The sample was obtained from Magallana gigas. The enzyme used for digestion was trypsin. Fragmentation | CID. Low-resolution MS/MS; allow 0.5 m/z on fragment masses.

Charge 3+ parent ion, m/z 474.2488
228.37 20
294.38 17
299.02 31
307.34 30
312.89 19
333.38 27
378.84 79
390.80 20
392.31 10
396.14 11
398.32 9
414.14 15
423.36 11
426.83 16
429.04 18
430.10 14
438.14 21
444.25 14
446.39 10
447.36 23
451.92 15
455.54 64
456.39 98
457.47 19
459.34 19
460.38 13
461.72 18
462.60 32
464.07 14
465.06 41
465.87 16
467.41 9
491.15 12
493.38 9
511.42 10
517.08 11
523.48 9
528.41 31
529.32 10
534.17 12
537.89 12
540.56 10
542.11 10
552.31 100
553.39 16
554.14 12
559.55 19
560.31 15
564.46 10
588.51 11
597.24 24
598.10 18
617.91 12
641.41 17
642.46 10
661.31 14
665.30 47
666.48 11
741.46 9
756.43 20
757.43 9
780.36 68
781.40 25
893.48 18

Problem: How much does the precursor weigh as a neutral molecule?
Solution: 1419.725 Da, found by subtracting 1.00728 from the m/z and multiplying the difference by 3.

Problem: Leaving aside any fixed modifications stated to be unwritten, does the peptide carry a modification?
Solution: No, there is none to report.

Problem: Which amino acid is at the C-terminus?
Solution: Lysine, i.e. K.

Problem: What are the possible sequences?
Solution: VKDGQIDIEEFK (99%)

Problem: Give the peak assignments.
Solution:
294.38	y2+
378.84	b7++
390.80	y6++
423.36	y3+
447.36	y7++
528.41	b5+
529.32	b5+ isotope
552.31	y4+
553.39	y4+ isotope
564.46	b10++
597.24	y10++
641.41	b6+
661.31	y11++
665.30	y5+
666.48	y5+ isotope
756.43	b7+
757.43	b7+ isotope
780.36	y6+
781.40	y6+ isotope
893.48	y7+

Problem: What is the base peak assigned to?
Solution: m/z 552.31 is identified as y4+, representing the last 4 residues (EEFK), charge 1+.